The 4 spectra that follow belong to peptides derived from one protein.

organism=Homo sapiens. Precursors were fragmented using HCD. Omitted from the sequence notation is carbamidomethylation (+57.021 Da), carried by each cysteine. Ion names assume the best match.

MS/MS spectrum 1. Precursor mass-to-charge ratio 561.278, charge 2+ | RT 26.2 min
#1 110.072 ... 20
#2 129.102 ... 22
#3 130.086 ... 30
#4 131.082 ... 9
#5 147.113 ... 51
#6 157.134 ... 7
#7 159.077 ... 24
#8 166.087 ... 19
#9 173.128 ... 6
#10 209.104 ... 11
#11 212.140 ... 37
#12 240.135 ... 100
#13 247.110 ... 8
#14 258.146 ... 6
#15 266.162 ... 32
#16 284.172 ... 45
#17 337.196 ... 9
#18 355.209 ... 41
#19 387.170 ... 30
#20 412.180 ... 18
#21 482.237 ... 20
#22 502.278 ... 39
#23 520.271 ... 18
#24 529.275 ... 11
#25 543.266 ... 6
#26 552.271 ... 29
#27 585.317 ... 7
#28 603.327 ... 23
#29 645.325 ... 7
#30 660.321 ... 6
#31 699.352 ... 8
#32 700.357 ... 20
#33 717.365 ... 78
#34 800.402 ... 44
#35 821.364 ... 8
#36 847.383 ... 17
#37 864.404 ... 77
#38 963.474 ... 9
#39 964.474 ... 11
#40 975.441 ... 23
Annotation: 147.11 is y1 | 284.17 is y2 | 355.21 is y3 | 502.28 is y4 | 603.33 is y5 | 717.37 is y6 | 864.40 is y7 | 963.47 is y8 | 482.24 is y8++ | 159.08 is b2 | 258.15 is b3 | 975.44 is b9 | 129.10 is y1-H2O | 130.09 is y1-NH3 | 266.16 is y2-H2O | 337.20 is y3-H2O | 585.32 is y5-H2O | 699.35 is y6-H2O | 800.40 is y7-CH4SO | 847.38 is y7-NH3 | 240.14 is b3-H2O | 387.17 is b4-H2O | 131.08 is a2 | 529.28 is precursor-CH4SO++ | 552.27 is precursor-H2O++ | 209.10 is internal AH | 247.11 is internal VM[Oxidation] | 110.07 is immonium H
Ranking:
  GTVM[Oxidation]NTFAHK | almost certain, 99%

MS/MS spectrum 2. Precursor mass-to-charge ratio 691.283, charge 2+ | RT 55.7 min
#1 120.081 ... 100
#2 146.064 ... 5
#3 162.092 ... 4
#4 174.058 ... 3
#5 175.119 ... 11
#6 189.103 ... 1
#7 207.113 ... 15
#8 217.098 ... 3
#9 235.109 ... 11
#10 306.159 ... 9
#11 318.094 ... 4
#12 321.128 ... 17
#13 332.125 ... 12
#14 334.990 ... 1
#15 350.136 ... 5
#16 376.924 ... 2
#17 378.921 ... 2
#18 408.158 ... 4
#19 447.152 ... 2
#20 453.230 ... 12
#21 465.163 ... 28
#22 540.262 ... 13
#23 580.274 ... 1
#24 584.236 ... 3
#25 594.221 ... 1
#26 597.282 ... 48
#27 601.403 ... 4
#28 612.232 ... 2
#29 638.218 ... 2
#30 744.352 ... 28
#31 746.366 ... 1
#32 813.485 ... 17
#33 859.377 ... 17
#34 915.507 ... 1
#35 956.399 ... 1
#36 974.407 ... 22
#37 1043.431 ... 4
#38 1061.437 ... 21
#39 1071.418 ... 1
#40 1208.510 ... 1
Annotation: 175.12 is y1 | 306.16 is y2 | 453.23 is y3 | 540.26 is y4 | 597.28 is y5 | 744.35 is y6 | 859.38 is y7 | 974.41 is y8 | 1061.44 is y9 | 1208.51 is y10 | 174.06 is b1 | 321.13 is b2 | 408.16 is b3 | 638.22 is b5 | 956.40 is y8-H2O | 1043.43 is y9-H2O | 146.06 is a1 | 207.11 is internal FS-CO | 217.10 is internal FS-H2O | 235.11 is internal FS | 318.09 is internal SDD | 332.13 is internal FSD-H2O | 350.14 is internal FSD | 465.16 is internal FSDD | 120.08 is immonium F
Ranking:
  [Acetyl]-MFSDDFGSFMR | almost certain, 99%

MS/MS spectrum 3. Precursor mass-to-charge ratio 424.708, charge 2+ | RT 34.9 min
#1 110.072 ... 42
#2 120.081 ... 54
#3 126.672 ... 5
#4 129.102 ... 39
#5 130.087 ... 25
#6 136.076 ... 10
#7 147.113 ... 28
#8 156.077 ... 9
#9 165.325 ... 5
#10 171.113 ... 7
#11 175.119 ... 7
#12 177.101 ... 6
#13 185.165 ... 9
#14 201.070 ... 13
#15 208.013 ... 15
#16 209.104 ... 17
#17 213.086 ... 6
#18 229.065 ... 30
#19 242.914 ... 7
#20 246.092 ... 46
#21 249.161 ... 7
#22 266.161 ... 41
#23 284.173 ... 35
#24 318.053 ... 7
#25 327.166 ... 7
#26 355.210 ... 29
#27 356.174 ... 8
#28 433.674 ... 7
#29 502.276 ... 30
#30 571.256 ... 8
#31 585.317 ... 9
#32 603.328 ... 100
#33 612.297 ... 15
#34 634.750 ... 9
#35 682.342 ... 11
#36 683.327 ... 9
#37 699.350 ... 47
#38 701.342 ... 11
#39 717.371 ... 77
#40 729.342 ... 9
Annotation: 147.11 is y1 | 284.17 is y2 | 355.21 is y3 | 502.28 is y4 | 603.33 is y5 | 717.37 is y6 | 246.09 is b2 | 129.10 is y1-H2O | 130.09 is y1-NH3 | 266.16 is y2-H2O | 585.32 is y5-H2O | 229.07 is b2-NH3 | 209.10 is internal AH | 356.17 is internal FAH | 110.07 is immonium H | 120.08 is immonium F
Ranking:
  MNTFAHK | almost certain, 99%

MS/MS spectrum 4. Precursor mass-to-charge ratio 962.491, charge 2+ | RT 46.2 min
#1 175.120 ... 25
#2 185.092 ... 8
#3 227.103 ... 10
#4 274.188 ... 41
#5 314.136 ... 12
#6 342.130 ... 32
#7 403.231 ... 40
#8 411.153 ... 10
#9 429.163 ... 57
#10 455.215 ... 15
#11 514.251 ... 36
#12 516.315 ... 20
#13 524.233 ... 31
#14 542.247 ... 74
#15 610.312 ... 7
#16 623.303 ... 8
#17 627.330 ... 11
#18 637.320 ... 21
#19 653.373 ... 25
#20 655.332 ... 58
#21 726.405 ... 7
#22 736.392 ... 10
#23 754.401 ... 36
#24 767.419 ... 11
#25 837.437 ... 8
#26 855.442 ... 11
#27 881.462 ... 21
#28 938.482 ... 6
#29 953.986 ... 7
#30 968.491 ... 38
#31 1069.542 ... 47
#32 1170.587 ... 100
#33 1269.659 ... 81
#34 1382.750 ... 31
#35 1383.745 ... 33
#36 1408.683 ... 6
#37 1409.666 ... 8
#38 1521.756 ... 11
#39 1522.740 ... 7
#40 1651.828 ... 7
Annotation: 175.12 is y1 | 274.19 is y2 | 403.23 is y3 | 516.32 is y4 | 653.37 is y5 | 767.42 is y6 | 881.46 is y7 | 968.49 is y8 | 1069.54 is y9 | 1170.59 is y10 | 1269.66 is y11 | 1382.75 is y12 | 185.09 is b2 | 314.14 is b3 | 429.16 is b4 | 542.25 is b5 | 655.33 is b6 | 754.40 is b7 | 855.44 is b8 | 1408.68 is b13 | 1521.76 is b14 | 411.15 is b4-H2O | 524.23 is b5-H2O | 637.32 is b6-H2O | 736.39 is b7-H2O | 837.44 is b8-H2O | 938.48 is b9-H2O | 514.25 is a5 | 726.41 is a7 | 953.99 is precursor-NH3++ | 227.10 is internal PE | 342.13 is internal PED | 455.22 is internal PEDI | 1383.75 is y12 13C
Ranking:
  SPEDIIVTTSNNHIEVR | almost certain, 99%

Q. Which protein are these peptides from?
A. Heat shock protein beta-7 (HSPB7, Q9UBY9).

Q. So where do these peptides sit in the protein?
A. MFSDDFGSFMR (47-57), SPEDIIVTTSNNHIEVR (92-108), GTVMNTFAHK (116-125), MNTFAHK (119-125).

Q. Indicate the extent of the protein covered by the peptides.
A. covered=38; length=170 residues; coverage=22%